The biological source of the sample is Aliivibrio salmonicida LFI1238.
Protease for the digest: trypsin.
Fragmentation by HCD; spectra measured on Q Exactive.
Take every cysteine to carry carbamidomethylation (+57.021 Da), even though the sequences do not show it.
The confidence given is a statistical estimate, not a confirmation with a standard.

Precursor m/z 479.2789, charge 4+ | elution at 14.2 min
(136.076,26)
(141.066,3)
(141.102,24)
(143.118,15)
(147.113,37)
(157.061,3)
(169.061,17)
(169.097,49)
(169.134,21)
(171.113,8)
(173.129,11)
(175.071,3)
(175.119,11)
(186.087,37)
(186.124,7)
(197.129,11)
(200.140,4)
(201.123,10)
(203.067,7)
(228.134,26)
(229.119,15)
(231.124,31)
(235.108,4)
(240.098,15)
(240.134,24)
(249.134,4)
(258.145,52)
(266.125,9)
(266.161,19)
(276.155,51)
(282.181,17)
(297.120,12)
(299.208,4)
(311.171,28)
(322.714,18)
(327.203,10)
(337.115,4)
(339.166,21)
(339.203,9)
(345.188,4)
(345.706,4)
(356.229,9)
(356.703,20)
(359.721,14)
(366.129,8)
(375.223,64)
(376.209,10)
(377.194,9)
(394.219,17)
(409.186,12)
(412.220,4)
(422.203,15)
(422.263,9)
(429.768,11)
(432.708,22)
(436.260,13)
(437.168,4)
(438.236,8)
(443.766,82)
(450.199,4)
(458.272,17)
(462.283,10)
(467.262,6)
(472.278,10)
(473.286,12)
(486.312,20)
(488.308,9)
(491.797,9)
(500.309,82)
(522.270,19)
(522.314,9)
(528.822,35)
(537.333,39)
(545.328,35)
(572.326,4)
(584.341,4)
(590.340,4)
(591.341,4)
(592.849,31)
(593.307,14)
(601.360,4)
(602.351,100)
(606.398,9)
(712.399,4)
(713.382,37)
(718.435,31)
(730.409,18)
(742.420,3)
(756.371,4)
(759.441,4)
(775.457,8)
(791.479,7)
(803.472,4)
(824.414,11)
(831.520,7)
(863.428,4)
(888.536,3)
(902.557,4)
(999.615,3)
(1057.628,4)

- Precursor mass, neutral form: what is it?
  Subtract 1.00728 from the m/z and multiply the result by 4: 1913.086 Da.

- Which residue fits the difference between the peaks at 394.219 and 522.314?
  With a residue mass of 128.095, lysine (K) matches the gap of 128.095.

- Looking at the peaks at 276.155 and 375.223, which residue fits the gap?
  With a residue mass of 99.068, valine (V) matches the gap of 99.068.

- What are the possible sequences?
  KHQKPVPALGQQGGIVEK (confident, 99%)

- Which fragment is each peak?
  y6 = 602.351; b8 2+ = 443.766; b9 2+ = 500.309; y3 = 375.223; y2-H2O = 258.145; y2 = 276.155; int. PA = 169.097; y7-NH3 = 713.382; int. GQ = 186.087; y1 = 147.113; b10 2+ = 528.822; y5 = 545.328; b11 2+ = 592.849; b6 = 718.435; int. GGI = 228.134; int. PA-CO = 141.102; int. PV-CO = 169.134; y7-H2O 2+ = 356.703; b2 = 266.161; y7 = 730.409; int. PAL = 282.181; b3 = 394.219; int. LG-CO = 143.118; int. VE = 229.119; b6 2+ = 359.721; int. PV = 197.129; b3-H2O = 376.209; int. GGIV = 327.203; int. VE-CO = 201.123; b4 = 522.314; int. HQ = 266.125; int. PALG = 339.203; b9-NH3 2+ = 491.797; b3-NH3 = 377.194; y4 = 488.308; int. LG = 171.113; int. PALGQ = 467.262; b5-H2O = 601.360; y7-H2O = 712.399; b2-NH3 = 249.134; y6-H2O = 584.341; b9 = 999.615

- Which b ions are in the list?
  b2, b3, b4, b6, b8, b9, b10 and b11.

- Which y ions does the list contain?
  y1, y2, y3, y4, y5, y6 and y7.

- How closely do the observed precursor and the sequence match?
  Computed m/z 479.2784, giving +0.9 ppm error.